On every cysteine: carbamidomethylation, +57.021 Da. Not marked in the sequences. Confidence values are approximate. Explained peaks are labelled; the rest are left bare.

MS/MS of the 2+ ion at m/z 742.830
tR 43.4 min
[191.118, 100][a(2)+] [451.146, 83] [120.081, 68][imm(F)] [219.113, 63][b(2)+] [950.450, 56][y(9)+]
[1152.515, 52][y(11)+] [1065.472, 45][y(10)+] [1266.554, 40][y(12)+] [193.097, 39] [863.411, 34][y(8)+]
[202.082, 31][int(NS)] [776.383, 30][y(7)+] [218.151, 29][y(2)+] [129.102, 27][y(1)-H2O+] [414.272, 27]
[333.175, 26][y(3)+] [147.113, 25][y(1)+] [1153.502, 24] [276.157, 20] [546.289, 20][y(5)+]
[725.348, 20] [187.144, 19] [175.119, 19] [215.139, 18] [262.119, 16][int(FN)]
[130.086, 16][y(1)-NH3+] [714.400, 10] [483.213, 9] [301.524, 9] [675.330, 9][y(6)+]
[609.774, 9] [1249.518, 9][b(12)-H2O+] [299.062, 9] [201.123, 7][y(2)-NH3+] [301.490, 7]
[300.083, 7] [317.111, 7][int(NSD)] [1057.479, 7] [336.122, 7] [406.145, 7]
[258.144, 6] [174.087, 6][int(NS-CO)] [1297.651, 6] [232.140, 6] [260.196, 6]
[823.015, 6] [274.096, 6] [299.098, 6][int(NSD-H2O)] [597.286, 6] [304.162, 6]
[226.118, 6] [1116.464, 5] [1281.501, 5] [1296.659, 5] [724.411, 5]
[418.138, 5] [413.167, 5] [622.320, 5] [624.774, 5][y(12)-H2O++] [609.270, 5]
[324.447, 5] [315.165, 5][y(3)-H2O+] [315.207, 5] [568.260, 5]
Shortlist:
  AFNSDSSTENVDAK (0.99)
Molecular formula: C60H93N17O27; Theoretical neutral mass: 1483.6427 Da; Matched intensity: 62%; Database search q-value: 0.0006; From protein: E3 ubiquitin-protein ligase CBL (CBLB, F1NL77); Location: 964-977; Order not fixed by the main ion series: A1-F2, N10-V11

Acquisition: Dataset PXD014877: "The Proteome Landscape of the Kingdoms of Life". Sample conditions: organism: Gallus gallus; fraction: high-pH fraction 7. Proteolytic enzyme: trypsin. The fragmentation method was HCD, and the measurements were made on Q Exactive.